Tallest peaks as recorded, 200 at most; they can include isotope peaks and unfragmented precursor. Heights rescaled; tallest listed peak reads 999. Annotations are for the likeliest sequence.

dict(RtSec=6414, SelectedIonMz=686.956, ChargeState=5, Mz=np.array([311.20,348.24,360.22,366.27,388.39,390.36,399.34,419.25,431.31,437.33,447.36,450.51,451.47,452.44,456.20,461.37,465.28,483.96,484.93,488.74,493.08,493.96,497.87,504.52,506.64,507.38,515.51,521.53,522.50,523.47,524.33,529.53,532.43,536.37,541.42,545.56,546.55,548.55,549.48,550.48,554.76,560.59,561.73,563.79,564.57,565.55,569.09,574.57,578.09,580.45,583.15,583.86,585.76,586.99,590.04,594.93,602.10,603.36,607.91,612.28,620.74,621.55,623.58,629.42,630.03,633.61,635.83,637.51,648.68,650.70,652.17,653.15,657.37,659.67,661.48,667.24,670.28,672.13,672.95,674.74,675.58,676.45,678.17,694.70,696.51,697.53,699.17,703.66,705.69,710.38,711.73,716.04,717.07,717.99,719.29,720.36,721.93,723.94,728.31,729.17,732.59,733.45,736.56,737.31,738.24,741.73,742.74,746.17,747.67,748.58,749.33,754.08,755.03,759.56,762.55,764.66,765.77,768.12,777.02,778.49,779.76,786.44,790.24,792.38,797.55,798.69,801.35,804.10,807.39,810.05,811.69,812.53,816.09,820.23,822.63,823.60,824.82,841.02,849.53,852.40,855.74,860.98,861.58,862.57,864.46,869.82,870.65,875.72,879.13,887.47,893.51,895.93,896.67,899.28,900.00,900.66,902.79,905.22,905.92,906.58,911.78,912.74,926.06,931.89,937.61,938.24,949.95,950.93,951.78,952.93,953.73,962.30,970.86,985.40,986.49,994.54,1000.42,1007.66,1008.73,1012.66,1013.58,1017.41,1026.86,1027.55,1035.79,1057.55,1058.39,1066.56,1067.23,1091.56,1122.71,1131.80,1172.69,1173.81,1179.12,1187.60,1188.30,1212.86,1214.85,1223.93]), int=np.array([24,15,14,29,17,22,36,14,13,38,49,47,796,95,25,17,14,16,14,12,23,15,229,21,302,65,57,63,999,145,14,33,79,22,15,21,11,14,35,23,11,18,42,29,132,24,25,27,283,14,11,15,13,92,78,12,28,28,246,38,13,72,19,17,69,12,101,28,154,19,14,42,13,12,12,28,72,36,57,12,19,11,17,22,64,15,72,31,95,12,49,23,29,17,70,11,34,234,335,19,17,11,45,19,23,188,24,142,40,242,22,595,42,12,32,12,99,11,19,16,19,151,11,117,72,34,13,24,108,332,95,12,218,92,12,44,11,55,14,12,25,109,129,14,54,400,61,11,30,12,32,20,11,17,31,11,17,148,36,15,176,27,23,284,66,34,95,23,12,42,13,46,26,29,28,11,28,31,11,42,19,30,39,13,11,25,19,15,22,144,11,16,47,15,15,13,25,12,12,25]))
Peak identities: 451.47 y1 | 452.44 y1 isotope | 522.50 y2 | 523.47 y2 isotope | 549.48 b2 | 586.99 b7^2+ | 621.55 y3 | 696.51 b3 | 697.53 b3 isotope | 736.56 y4 | 754.08 y15^3+ | 797.55 b4 | 798.69 b4 isotope | 807.39 y16^3+ | 823.60 y5 | 911.78 b5 | 912.74 b5 isotope | 1012.66 b6 | 1013.58 b6 isotope | 1172.69 b7 | 1173.81 b7 isotope
Possible sequences:
1. [TMTpro]-DEFTNTC[Carbamidomethyl]PSDK[TMTpro]EVEIAYSDVAK[TMTpro]	very strong, 99%
Molecular formula: C131[13C]21H239N29[15N]6O51S
Monoisotopic mass: 3429.7432 Da
Matched intensity: 28%
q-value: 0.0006
Protein: Chloride intracellular channel protein 4 (CLIC4, Q9Y696)
Location: 228-249
Species: Homo sapiens
Order taken from the database: D1-E2, P8-Y17

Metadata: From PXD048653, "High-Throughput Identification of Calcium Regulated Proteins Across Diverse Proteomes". The sample originates from Homo sapiens. Sample conditions: strain: HEK293T; material: cell lysate, soluble fraction after heating; treatment: thermal gradient 42-62 °C (PISA). The sample was digested using trypsin. The instrument was Orbitrap Eclipse, and the fragmentation method was CID. Fragment masses are of low resolution, good to about 0.5 m/z.